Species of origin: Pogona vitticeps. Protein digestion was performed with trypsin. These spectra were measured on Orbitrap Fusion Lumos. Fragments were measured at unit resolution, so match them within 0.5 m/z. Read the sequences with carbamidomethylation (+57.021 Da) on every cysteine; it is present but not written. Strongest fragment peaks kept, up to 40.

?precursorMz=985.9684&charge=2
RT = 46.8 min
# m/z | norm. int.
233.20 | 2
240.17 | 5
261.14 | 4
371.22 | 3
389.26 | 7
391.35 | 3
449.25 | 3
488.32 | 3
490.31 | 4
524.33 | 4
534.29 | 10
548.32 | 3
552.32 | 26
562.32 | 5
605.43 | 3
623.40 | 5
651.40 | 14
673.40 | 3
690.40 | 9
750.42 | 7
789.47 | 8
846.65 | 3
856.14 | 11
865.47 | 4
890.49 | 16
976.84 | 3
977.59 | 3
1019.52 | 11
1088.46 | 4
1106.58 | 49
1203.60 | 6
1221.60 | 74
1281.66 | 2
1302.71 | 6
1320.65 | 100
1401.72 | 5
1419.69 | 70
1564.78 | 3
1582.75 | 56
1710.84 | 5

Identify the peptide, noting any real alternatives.
MEKYVVDSETVQANMAR
Estimated probability: 99%

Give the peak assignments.
562.32 y5, 690.40 y6, 789.47 y7, 890.49 y8, 1019.52 y9, 1106.58 y10, 1221.60 y11, 1320.65 y12, 1419.69 y13, 1582.75 y14, 1710.84 y15, 856.14 y15(2+), 261.14 b2, 389.26 b3, 552.32 b4, 651.40 b5, 750.42 b6, 865.47 b7, 1281.66 b11, 673.40 y6-NH3, 1088.46 y10-H2O, 1203.60 y11-H2O, 1302.71 y12-H2O, 1401.72 y13-H2O, 1564.78 y14-H2O, 371.22 b3-H2O, 534.29 b4-H2O, 233.20 a2, 524.33 a4, 623.40 a5